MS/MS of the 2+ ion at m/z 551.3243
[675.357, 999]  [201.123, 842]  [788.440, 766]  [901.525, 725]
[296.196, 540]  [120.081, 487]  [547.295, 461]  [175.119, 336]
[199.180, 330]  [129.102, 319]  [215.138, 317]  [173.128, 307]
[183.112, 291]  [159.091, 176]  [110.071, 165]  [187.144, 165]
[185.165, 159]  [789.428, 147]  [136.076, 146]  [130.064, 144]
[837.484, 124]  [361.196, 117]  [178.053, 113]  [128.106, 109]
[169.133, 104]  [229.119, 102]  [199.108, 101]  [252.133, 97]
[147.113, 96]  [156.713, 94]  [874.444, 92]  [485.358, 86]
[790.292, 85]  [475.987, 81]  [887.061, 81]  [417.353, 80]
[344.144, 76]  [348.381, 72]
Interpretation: VTLIQSVWR, near certain, 99%
Calculated monoisotopic mass: 1100.6342 Da
Share of listed intensity explained: 63%
Bond coverage: 6 of 8
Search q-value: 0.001
Neutral mass: 1100.634 Da
Order not shown by the fragments: V1-T2, S6-V7
Peaks accounted for:
y1 175.119
y2 361.196
y4 547.295
y5 675.357
y6 788.440
y7 901.525
b2 201.123
b2-H2O 183.112
b3-H2O 296.196
a2 173.128
internal-TL-CO 187.144
internal-TL 215.138
Imm-W 159.091

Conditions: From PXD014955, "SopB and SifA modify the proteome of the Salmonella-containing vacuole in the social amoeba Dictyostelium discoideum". Species listed for the study: Dictyostelium discoideum and Salmonella enterica subsp. enterica serovar Typhimurium str. 14028S. Sample conditions: fraction: gel slice 1. Enzyme: trypsin. The peptide ions were fragmented by HCD; the mass spectrometer was Q Exactive.